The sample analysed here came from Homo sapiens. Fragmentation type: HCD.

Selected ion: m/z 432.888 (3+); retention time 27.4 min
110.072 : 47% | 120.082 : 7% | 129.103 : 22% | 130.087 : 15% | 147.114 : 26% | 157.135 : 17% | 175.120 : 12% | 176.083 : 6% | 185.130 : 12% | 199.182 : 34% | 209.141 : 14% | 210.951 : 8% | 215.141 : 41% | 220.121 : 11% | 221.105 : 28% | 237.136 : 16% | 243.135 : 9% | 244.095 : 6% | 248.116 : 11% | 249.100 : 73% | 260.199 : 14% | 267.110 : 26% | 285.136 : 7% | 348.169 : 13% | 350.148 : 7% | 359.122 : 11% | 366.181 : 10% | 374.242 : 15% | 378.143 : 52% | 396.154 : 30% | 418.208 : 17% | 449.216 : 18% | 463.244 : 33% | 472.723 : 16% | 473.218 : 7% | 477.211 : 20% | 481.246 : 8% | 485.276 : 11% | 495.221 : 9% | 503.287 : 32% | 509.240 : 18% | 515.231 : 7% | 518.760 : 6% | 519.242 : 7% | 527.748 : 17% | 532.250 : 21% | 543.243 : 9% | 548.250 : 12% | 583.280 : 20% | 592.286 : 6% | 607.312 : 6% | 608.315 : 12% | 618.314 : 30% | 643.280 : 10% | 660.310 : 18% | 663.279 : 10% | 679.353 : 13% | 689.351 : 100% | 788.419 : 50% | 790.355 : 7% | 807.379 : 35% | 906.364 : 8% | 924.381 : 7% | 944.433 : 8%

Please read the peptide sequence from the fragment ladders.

From precursor m/z 432.888 and charge 3+, the neutral mass comes to 1295.642 Da.

y ladder (C-terminus first), start = water + proton (19.018):
y1 147.114: +128.096 = K
y2 260.199: +113.085 = L/I
y3 374.242: +114.043 = N
y4 503.287: +129.045 = E
y5 618.314: +115.027 = D
y6 689.351: +71.037 = A
y7 788.419: +99.068 = V
From the last y ion up to MH+: 508.23 = a gap (residues unknown)

b series, read from the N-terminus, starting from a proton (1.007):
b2 243.135: +242.128 = a gap that may be E + L/I, or K + N (this step gives no order)
b4 509.240: +266.105 = a gap that may be E + H (this step gives no order)
b5 608.315: +99.075 = V

The steps fix <gap 242.128><gap 266.105>VADENLK, where a mass stands for residues that they leave open. Leu and Ile weigh the same, so both are written L.

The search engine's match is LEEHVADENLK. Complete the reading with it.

The gap of 242.128 is LE, calculated 242.127.
The gap of 266.105 is EH, calculated 266.102.
Total: 1295.636 Da calculated, 1295.642 Da from the precursor.

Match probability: 0.99
Annotation: Imm-H (110.072) | y1-H2O (129.103) | y1-NH3 (130.087) | y1 (147.114) | int. HV-CO (209.141) | a2 (215.141) | int. HV (237.136) | b2 (243.135) | int. EN (244.095) | int. EH-H2O (249.100) | y2 (260.199) | int. EH (267.110) | int. EHV-H2O (348.169) | int. DEN (359.122) | int. EHV (366.181) | y3 (374.242) | int. EEH-H2O (378.143) | int. EEH (396.154) | y8++ (463.244) | a4 (481.246) | y4-H2O (485.276) | int. EEHV (495.221) | y4 (503.287) | b4 (509.240) | y9-H2O++ (518.760) | y10-H2O++ (583.280) | y10++ (592.286) | b5 (608.315) | y5 (618.314) | y6 (689.351) | y7 (788.419)